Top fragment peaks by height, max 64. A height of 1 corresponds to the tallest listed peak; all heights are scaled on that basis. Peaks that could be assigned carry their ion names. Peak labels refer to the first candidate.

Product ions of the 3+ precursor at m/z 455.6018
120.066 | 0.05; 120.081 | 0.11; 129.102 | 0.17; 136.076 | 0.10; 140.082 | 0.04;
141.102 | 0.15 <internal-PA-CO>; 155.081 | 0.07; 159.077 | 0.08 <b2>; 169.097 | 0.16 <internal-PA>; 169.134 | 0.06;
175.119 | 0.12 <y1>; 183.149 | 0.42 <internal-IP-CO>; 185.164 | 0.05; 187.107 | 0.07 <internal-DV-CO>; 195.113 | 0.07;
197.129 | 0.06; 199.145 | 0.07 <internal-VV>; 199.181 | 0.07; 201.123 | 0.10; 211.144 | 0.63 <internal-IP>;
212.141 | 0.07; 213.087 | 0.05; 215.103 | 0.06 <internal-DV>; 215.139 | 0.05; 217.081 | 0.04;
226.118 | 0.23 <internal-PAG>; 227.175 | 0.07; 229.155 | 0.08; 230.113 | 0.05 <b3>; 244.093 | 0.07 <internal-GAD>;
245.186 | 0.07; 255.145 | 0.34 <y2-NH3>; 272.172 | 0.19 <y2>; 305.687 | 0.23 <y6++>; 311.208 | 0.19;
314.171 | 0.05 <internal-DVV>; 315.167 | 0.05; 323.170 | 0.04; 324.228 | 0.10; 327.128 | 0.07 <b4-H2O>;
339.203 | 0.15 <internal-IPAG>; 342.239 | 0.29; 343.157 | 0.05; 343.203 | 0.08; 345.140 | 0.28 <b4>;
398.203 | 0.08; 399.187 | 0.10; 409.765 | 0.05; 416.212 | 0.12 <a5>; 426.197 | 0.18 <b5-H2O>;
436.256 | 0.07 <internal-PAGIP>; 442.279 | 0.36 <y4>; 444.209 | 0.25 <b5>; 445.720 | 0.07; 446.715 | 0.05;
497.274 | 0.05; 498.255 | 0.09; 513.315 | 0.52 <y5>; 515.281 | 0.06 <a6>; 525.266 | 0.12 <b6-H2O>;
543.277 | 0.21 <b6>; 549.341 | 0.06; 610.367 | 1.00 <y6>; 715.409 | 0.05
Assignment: TGADVVVIPAGIPR - very high
PTMs: none | Mass error: +0.9 ppm | Matched intensity: 69% | Cleavages seen: 10 of 13 | Termini: one end was not made by the enzyme

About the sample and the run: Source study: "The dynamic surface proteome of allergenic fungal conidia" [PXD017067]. Experimental condition: organism: Alternaria alternata; material: resting conidia. Proteins were digested with trypsin. MS used: Q Exactive.